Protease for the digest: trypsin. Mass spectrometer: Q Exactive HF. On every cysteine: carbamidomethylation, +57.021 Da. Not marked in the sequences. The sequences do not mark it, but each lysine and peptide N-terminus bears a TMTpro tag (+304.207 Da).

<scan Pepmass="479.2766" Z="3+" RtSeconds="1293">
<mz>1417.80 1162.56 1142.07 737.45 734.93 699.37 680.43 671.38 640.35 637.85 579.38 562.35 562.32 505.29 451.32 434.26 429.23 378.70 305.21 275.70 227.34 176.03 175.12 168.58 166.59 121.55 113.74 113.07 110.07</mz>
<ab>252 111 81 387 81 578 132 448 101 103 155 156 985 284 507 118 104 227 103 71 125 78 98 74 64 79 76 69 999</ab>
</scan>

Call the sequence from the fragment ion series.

At charge 3+, a precursor m/z of 479.2766 gives a neutral mass of 1434.808 Da.

With water plus a proton (19.018) as the starting point, the y ladder from the C-terminus reads:
y1 451.32: +432.30 = K(+304.21)
y2 579.38: +128.06 = Q
y3 680.43: +101.05 = T
y4 737.45: +57.02 = G
What is left from the last y ion to MH+: 698.37 = a gap, not read here

The b series is read from the N-terminus and starts from a proton (1.007):
b1 434.26: +433.25 = E with the terminal +304.21
b2 505.29: +71.03 = A
b3 562.32: +57.03 = G
b4 699.37: +137.05 = H

The spectrum matches EAGHGTQK, whose calculated mass is 1434.808 Da.

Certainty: 99%
Peak annotations:
110.07 → imm H
562.32 → b3
699.37 → b4
451.32 → y1
671.38 → a4
737.45 → y4
505.29 → b2
378.70 → b5++
562.35 → y2-NH3
579.38 → y2
680.43 → y3
434.26 → b1
429.23 → b6++
305.21 → cleaved tag